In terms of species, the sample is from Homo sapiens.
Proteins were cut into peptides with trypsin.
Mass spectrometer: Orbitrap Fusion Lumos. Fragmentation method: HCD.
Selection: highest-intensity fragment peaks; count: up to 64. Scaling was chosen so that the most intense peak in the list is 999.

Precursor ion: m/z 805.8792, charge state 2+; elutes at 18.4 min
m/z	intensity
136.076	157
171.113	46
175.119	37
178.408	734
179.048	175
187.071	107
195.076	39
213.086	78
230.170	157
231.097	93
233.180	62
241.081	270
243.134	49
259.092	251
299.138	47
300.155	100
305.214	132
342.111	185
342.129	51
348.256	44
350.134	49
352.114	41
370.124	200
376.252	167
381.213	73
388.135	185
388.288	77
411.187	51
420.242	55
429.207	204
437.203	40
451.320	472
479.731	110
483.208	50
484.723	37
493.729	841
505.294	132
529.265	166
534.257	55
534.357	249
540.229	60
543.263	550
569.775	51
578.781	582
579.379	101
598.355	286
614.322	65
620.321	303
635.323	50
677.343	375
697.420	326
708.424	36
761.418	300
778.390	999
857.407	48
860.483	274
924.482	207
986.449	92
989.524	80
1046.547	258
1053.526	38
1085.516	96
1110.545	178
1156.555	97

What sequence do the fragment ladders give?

For precursor m/z 805.8792 and charge 2+: neutral mass 1609.744 Da.

y ladder from the C-terminus, baseline water + proton = 19.018:
y1 451.320: +432.302 = K(+304.21)
y2 598.355: +147.035 = M(+15.99)
y3 761.418: +163.063 = Y
y4 924.482: +163.064 = Y
y5 1053.526: +129.044 = E
y6 1110.545: +57.019 = G
Going from the last y ion to the whole peptide (MH+): 500.21 = residues left unassigned

b ions, from the N-terminus, starting at a proton (1.007):
b2 259.092: +258.085 = possibly E + E
b3 388.135: +129.043 = E

Across the two ladders, b 388.135 to the complement of y 1110.545: 113.08 = L/I

These steps get as far as [258.085 Da]ELGEYYM(+15.99)K(+304.21), leaving the gaps open. Each L may be isoleucine.

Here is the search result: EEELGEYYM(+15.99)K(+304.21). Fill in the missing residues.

258.085 Da is EE, whose residues add up to 258.085.
Whole peptide: calculated 1609.751 Da, measured 1609.744.

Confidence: 0.99
Peak assignments: immonium Y 136.076, a2 231.097, b2-H2O 241.081, b2 259.092, int. ELG 300.155, cleaved tag 305.214, int. GEY 350.134, b3-H2O 370.124, b3 388.135, y1 451.320, b4-H2O 483.208, y2-CH4SO 534.357, b5-H2O 540.229, y2 598.355, y3-CH4SO 697.420, y3 761.418, y4-CH4SO 860.483, y4 924.482, y5-CH4SO 989.524, y6-CH4SO 1046.547, y5 1053.526, y6 1110.545